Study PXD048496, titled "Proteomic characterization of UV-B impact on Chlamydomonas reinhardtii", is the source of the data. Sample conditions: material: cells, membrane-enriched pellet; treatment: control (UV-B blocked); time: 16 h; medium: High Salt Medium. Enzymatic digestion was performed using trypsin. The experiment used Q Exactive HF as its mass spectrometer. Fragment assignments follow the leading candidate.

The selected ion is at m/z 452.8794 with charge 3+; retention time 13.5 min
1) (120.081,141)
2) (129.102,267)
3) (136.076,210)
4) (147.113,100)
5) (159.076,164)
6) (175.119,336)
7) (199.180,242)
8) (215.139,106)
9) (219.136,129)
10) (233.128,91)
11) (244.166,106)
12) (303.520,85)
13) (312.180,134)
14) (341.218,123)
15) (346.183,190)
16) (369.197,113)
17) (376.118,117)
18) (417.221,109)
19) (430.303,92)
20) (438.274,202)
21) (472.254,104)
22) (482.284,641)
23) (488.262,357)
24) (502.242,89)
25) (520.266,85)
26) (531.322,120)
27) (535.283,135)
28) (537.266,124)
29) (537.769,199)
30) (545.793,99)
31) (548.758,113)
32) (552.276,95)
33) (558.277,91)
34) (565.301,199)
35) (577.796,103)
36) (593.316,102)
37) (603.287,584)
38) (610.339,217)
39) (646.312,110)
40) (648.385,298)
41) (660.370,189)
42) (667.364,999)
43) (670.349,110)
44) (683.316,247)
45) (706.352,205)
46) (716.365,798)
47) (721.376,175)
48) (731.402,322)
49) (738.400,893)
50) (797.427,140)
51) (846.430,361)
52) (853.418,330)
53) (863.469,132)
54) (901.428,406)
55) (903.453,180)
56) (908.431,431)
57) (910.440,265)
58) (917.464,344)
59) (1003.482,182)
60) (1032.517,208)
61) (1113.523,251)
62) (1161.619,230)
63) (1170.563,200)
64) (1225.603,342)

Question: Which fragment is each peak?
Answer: [(175.119, "y1+ +R"), (346.183, "y4+ +GGG"), (417.221, "y5+ +A"), (488.262, "y6+ +A"), (603.287, "y7+ +D"), (716.365, "y8+ +L"), (853.418, "y9+ +H"), (910.440, "y10+ +G"), (537.266, "y11++ +Y"), (1170.563, "y12+ +P"), (159.076, "a2+"), (683.316, "int PYGHLD"), (136.076, "Imm-Y")]

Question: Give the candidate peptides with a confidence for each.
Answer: DAPYGHLDAAGGGR (99%)

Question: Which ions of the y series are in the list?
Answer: y1, y4, y5, y6, y7, y8, y9, y10, y11 and y12.

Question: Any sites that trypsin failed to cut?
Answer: None were missed.

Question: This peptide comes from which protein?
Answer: MHD domain-containing protein (CHLRE_02g146600v5, A0A2K3E3P6), residues 233 to 246.